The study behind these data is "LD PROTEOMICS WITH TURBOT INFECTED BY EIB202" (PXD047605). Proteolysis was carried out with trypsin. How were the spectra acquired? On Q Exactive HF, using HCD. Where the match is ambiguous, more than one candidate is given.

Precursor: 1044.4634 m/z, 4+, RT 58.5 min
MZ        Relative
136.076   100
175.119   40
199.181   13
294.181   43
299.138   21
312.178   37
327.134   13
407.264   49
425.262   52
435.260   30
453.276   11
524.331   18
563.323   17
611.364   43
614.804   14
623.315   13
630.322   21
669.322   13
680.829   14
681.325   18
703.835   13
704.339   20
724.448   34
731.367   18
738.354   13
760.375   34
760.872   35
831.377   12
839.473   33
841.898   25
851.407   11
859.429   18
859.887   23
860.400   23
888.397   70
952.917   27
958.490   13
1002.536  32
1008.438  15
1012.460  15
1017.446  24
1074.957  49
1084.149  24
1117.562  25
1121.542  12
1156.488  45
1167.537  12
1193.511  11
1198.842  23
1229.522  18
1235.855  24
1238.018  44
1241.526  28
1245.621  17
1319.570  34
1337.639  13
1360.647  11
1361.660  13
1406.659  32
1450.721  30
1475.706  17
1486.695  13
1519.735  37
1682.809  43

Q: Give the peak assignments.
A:
- 175.119: y1 +R
- 312.178: y2 +H
- 425.262: y3 +L
- 524.331: y4 +V
- 611.364: y5 +S
- 724.448: y6 +L
- 839.473: y7 +D
- 1002.536: y8 +Y
- 1117.562: y9 +D
- 1245.621: y10 +Q
- 623.315: y10^2
- 1360.647: y11 +D
- 680.829: y11^2
- 831.377: y14^2 +GED
- 859.887: y15^2 +G
- 888.397: y16^2 +G
- 952.917: y17^2 +E
- 1017.446: y18^2 +E
- 1074.957: y19^2 +D
- 1156.488: y20^2 +Y
- 1238.018: y21^2 +Y
- 1198.842: y30^3
- 1241.526: y31^3 +Q
- 453.276: b4
- 614.804: y10-17^2
- 1008.438: y18-18^2
- 435.260: b4-18
- 563.323: b5-18
- 1406.659: b12-18
- 703.835: b12-18^2
- 1519.735: b13-18
- 760.375: b13-18^2
- 760.872: b13-17^2
- 1682.809: b14-18
- 841.898: b14-18^2
- 299.138: internal YY-28
- 327.134: internal YY
- 136.076: immonium Y
- 681.325: y11^2 iso1
- 704.339: b12-18^2 iso1
- 1361.660: y11 iso1

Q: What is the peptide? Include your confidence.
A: EPLLQDDDIRDNIYYYDEEGGGEDDQDYDLSVLHR
Estimated confidence: 99%
Close rivals: -

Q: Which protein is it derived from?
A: Cadherin-1 (LOC118283500, A0A2U9CEH8), residues 855 to 889; the same sequence is also encoded elsewhere (other genes: 1).

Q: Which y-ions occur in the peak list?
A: y1, y2, y3, y4, y5, y6, y7, y8, y9, y10, y11, y14, y15, y16, y17, y18, y19, y20, y21, y30 and y31.